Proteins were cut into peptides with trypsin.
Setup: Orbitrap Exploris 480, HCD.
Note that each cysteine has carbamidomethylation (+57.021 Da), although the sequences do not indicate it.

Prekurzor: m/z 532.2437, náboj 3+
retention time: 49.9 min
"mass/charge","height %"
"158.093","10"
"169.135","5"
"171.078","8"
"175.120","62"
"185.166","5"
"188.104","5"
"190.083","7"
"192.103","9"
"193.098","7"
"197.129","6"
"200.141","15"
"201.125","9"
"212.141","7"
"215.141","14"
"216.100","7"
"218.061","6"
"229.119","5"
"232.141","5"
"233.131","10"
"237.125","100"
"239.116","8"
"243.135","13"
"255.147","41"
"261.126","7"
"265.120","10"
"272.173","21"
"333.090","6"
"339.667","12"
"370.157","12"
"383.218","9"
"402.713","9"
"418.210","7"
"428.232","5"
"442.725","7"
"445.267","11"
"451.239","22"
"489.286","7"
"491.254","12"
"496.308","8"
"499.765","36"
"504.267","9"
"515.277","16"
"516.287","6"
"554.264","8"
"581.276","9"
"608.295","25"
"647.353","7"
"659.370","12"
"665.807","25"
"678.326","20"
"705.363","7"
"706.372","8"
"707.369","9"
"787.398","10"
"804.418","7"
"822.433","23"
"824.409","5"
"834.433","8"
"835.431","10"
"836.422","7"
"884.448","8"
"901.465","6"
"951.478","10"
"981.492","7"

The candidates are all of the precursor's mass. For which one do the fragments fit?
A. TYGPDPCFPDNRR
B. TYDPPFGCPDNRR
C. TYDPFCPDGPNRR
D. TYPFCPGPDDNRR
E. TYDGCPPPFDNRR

Choice E, TYDGCPPPFDNRR. b and y ions matched to peaks: 6 for A, 5 for B, 5 for C, 4 for D and 11 for E.

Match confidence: secure
Fragment ions: 237.125 a2, 175.120 y1, 499.765 y8++, 608.295 y10++, 665.807 y11++, 451.239 y7++, 491.254 y8-NH3++, 445.267 y3, 265.120 b2, 158.093 y1-NH3, 787.398 y6-NH3, 402.713 y6++, 707.369 y5, 554.264 internal PPPFD, 884.448 y7-NH3, 981.492 y8-NH3, 804.418 y6, 442.725 y7-NH3++, 218.061 internal GC, 901.465 y7, 333.090 internal DGC